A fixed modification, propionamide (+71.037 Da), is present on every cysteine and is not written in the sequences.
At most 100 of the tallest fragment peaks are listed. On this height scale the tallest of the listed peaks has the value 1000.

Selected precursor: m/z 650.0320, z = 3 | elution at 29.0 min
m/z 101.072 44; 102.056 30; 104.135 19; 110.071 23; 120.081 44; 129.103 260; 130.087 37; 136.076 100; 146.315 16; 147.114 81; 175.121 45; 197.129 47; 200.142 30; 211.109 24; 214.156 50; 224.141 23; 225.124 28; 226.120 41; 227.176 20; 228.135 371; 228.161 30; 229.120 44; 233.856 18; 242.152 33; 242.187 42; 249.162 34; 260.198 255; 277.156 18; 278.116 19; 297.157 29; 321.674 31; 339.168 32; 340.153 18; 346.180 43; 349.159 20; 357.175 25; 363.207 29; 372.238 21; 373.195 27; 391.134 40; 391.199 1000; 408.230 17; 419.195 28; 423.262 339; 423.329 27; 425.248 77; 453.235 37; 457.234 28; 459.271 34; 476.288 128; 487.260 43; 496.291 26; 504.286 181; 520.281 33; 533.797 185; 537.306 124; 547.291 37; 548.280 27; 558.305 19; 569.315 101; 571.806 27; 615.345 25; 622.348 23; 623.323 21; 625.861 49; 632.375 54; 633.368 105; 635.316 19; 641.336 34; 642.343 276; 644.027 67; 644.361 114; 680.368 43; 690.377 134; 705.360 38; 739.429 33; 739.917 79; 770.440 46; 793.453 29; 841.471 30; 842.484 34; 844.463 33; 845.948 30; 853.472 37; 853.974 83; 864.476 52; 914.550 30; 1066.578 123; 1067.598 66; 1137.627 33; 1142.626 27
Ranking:
- QLDLVEIAPQAKPPVCR	0.99
Mods: only the fixed ones
Chemical formula: C86H146N24O25S
Protein match: Translation initiation factor IF-3 (infC, A0A1M6F777)
Location: 56-72
Observed mass: 1947.074 Da
Residues whose order the peaks leave open: Q1-L2, P9-Q10, P13-V15
Assigned peaks:
642.343: y5
533.797: y9++
690.377: y12++
1066.578: y9
644.361: precursor-NH3+++
569.315: y10++
853.974: y15++
739.917: y13++
644.027: precursor-H2O+++
864.476: b8-H2O
214.156: a2
625.861: y11++
770.440: y6
175.121: y1
101.072: a1
680.368: b6-H2O
453.235: b4-NH3
1137.627: y10
242.152: b2
339.168: b3-H2O
321.674: y5++
841.471: y7
102.056: immonium E
297.157: internal APQ
793.453: b7-H2O
457.234: internal DLVE
225.124: b2-NH3
357.175: b3
224.141: b2-H2O
349.159: y2
340.153: b3-NH3

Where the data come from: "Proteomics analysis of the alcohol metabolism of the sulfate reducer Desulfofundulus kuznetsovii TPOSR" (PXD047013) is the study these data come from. Species of origin: Desulfofundulus sp. TPOSR. Enzymatic digestion was performed using trypsin. Precursors were fragmented using HCD; instrument: Orbitrap Exploris 480.